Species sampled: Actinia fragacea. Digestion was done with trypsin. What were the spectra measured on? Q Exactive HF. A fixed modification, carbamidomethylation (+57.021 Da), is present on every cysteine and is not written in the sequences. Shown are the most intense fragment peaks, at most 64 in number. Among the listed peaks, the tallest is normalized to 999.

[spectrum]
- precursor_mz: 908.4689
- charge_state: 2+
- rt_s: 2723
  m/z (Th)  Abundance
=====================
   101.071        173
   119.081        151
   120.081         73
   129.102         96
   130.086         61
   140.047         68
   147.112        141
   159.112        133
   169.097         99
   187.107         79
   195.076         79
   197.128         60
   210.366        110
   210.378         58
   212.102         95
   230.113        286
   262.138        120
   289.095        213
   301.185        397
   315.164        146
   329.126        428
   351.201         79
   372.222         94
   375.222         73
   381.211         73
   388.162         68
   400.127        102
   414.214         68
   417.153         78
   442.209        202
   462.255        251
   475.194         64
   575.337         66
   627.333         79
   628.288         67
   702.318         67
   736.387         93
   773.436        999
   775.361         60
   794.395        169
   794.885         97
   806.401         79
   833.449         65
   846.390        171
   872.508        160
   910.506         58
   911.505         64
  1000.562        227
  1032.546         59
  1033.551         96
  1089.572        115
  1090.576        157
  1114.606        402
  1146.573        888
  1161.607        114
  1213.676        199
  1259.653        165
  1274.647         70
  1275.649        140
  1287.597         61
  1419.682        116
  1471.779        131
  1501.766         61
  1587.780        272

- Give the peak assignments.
  147.11 [y1], 262.14 [y2], 375.22 [y3], 462.26 [y4], 575.34 [y5], 773.44 [y7], 872.51 [y8], 1000.56 [y10], 1114.61 [y11], 1213.68 [y12], 1501.77 [y14], 187.11 [b2], 315.16 [b3], 475.19 [b4], 702.32 [b6], 129.10 [y1-H2O], 130.09 [y1-NH3], 806.40 [y15-H2O++], 169.10 [b2-H2O], 159.11 [a2], 388.16 [int VQC], 417.15 [int QCQ], 627.33 [int PTISID], 101.07 [imm Q]

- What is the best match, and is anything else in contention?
  SVQCQVNGAVPTISIDK
ID confidence: high